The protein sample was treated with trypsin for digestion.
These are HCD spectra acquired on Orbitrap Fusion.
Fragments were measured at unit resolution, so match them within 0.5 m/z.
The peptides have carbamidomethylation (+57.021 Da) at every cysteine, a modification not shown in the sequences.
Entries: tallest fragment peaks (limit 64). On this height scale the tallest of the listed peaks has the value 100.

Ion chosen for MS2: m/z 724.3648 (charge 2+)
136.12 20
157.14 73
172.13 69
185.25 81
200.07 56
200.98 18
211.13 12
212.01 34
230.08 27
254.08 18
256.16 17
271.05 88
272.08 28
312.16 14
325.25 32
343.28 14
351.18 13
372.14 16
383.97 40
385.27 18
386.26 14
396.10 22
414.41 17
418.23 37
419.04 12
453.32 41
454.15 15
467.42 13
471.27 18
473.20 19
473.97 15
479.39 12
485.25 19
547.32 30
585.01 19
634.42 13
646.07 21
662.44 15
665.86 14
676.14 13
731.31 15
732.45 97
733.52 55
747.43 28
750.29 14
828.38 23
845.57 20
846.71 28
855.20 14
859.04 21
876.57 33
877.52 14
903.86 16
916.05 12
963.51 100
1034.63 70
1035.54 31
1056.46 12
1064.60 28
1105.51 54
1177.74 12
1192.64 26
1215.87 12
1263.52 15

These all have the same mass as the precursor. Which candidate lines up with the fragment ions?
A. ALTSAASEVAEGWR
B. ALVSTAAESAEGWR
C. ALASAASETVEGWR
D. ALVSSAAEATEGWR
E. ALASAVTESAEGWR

It is C, ALASAASETVEGWR.

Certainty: confident, 99%
Peak identities: 418.23 is y3 | 547.32 is y4 | 747.43 is y6 | 876.57 is y7 | 963.51 is y8 | 1034.63 is y9 | 1105.51 is y10 | 1192.64 is y11 | 1263.52 is y12 | 185.25 is b2 | 256.16 is b3 | 343.28 is b4 | 414.41 is b5 | 485.25 is b6 | 325.25 is b4-18 | 467.42 is b6-18 | 157.14 is a2 | 419.04 is y3 13C | 877.52 is y7 13C | 1035.54 is y9 13C